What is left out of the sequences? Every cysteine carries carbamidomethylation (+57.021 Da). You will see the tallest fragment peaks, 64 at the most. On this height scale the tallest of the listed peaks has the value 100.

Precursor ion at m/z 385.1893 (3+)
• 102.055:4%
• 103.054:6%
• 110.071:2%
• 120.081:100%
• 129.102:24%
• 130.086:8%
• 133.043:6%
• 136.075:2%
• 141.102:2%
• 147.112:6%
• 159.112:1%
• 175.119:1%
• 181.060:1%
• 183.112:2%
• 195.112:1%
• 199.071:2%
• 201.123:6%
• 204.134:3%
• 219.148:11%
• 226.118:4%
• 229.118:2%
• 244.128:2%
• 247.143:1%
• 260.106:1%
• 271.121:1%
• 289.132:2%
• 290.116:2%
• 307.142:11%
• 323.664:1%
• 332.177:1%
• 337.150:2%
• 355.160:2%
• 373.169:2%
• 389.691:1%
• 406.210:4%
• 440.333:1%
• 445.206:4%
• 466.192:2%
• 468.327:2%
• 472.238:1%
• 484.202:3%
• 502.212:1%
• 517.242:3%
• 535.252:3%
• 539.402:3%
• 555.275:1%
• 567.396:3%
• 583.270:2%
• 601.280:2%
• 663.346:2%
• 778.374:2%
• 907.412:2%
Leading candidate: FVEDKEVCK [99%]
PTMs: only the fixed ones
Precursor error: -2.1 ppm
Bonds covered: 7 of 8
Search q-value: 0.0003
Taxon: Rattus norvegicus
Neutral mass: 1152.546 Da
Cleavage: one end was not made by the enzyme
Residues the ladder does not order: F1-V2
Fragment assignments: y1+ = 147.112, y2+ = 307.142, y3+ = 406.210, y4+ = 535.252, y5+ = 663.346, y5++ = 332.177, y6+ = 778.374, y6++ = 389.691, y7+ = 907.412, b2+ = 247.143, y1-H2O+ = 129.102, y1-NH3+ = 130.086, y2-H2O+ = 289.132, y2-NH3+ = 290.116, y4-H2O+ = 517.242, y5-NH3++ = 323.664, y7-H2O++ = 445.206, a2+ = 219.148, int VE-CO = 201.123, int VE = 229.118, int DK = 244.128, int VC = 260.106, int EDK-H2O = 355.160, int EDK = 373.169, int VEDK = 472.238, int EDKE = 502.212, immonium E = 102.055, immonium F = 120.081, immonium C(cam) = 133.043

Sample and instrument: Source organism: Rattus norvegicus. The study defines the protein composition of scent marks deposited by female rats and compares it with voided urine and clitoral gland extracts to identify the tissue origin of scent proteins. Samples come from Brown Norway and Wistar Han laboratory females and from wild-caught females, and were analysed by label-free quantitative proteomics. The sample: method: nanoLC-MS/MS, data-dependent acquisition, label-free. The sample was digested using trypsin.